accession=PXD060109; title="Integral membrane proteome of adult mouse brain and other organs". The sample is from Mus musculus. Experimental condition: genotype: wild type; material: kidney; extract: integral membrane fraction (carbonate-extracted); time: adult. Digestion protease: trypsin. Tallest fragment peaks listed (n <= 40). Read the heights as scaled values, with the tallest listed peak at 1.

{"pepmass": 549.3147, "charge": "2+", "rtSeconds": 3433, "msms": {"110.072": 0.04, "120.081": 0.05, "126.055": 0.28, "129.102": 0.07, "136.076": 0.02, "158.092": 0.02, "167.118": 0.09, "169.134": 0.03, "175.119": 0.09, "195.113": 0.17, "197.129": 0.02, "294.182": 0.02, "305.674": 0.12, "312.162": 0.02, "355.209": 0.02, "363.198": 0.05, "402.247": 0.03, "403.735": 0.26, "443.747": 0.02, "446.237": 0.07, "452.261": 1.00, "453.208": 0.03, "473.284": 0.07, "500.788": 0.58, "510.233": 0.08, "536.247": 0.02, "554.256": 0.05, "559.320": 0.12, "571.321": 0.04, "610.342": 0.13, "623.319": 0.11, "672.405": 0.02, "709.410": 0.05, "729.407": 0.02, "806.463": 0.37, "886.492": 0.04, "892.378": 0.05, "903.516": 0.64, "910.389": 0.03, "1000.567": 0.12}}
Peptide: PPPPVHAINR, probability 0.99
PTMs: none
Mass error: +0.6 ppm
Share of listed intensity explained: 78%
Source protein: Solute carrier family 23 member 1 (Slc23a1, Q9Z2J0)
Protein positions: 356-365
Precursor neutral mass: 1096.615 Da
Peak annotations:
ion	m/z
imm(H)	110.07
y1-NH3	158.09
a2	167.12
internal PV-CO	169.13
y1	175.12
b2	195.11
internal PV	197.13
internal PPV	294.18
y5(2+)	305.67
y6(2+)	355.21
y3	402.25
y7(2+)	403.74
y8-NH3(2+)	443.75
y8(2+)	452.26
y4	473.28
y9(2+)	500.79
y5	610.34
y6	709.41
y7	806.46
y8-NH3	886.49
y8	903.52
y9	1000.57